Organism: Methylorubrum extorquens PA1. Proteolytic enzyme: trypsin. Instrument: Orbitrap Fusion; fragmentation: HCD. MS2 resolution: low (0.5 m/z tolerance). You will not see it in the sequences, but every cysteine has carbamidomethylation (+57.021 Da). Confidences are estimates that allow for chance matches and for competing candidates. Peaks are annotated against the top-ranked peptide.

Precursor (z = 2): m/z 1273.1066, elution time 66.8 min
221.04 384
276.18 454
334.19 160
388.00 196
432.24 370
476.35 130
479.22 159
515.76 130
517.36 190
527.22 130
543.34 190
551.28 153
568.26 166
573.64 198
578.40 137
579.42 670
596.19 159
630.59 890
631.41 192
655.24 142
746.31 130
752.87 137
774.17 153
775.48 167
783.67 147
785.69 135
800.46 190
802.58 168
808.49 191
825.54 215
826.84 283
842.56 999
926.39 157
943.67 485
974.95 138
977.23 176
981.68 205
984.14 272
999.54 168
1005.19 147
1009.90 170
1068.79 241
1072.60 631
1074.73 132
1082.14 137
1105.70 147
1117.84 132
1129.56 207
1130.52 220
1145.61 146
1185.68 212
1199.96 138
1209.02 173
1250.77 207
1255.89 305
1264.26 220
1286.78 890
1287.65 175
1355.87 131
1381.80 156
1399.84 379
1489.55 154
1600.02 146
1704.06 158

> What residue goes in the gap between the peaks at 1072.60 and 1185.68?
Between the peaks lies a gap of 113.08, matching leucine or isoleucine (L/I), for which the residue mass is 113.08.

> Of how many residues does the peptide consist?
24 residues long.

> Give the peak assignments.
276.18 y2 +TR, 476.35 y4 +AE, 630.59 y6 +GP, 842.56 y8 +PD, 943.67 y9 +T, 1072.60 y10 +E, 1185.68 y11 +I, 1286.78 y12 +T, 1399.84 y13 +I, 1600.02 y15 +AE, 800.46 y15++, 984.14 y19++, 1105.70 y21++ +NE, 1199.96 y23++ +TS, 579.42 b5, 775.48 b7 +PV, 1704.06 b16, 825.54 y8-NH3, 1381.80 y13-H2O, 432.24 b4-H2O, 999.54 b10-H2O, 1129.56 b11-NH3, 1264.26 parent-H2O++, 631.41 y6 iso1, 1287.65 y12 iso1

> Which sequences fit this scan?
FTSNEPVNGAEITIETPDGPAETR
Confidence: 99%

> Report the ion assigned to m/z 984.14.
At m/z 984.14 the ion is y19++, which denotes the last 19 residues (PVNGAEITIETPDGPAETR), charge 2+.

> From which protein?
RND efflux transporter, MFP subunit (TK0001_2951, A0A2N9AQF8), residues 76 to 99.